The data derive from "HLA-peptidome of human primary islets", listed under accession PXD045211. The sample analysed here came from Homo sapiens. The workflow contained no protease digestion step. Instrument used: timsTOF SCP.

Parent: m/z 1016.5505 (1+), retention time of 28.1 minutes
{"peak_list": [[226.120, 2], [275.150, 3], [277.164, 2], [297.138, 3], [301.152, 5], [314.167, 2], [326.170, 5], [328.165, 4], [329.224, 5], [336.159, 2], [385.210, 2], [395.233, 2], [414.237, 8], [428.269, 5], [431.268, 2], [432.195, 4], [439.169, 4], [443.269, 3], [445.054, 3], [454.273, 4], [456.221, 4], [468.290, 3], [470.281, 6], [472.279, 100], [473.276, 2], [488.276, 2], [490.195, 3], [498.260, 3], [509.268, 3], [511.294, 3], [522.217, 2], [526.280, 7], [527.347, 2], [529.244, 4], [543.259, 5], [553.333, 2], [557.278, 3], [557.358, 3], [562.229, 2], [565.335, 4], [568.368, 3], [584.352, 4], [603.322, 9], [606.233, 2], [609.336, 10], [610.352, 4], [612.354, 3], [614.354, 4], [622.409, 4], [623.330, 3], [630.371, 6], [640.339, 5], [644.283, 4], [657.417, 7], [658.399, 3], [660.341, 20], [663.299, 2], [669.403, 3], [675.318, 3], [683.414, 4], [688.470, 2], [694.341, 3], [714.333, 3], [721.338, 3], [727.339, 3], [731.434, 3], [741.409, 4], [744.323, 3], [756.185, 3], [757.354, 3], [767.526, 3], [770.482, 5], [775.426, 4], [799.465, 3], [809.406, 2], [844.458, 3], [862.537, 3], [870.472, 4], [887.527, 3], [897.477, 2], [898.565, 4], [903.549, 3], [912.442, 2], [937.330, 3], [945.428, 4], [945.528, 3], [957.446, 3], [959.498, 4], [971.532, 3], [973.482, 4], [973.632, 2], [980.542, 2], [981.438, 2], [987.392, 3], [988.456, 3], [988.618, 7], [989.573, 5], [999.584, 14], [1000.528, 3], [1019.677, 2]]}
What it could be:
1. ATAIGMPVEK (prob. 99%)
PTMs: none; Molecular formula: C44H77N11O14S; Precursor mass error: +5.9 ppm; Intensity explained: 34%; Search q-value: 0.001
Matched peaks:
| m/z | ion |
|---|---|
| 326.170 | int(PVE) |
| 414.237 | b(5) |
| 454.273 | y(4)-H2O |
| 472.279 | y(4) |
| 473.276 | y(4)+i |
| 603.322 | y(5) |
| 660.341 | y(6) |
| 741.409 | b(8) |
| 844.458 | y(8) |
| 870.472 | b(9) |
| 945.528 | y(9) |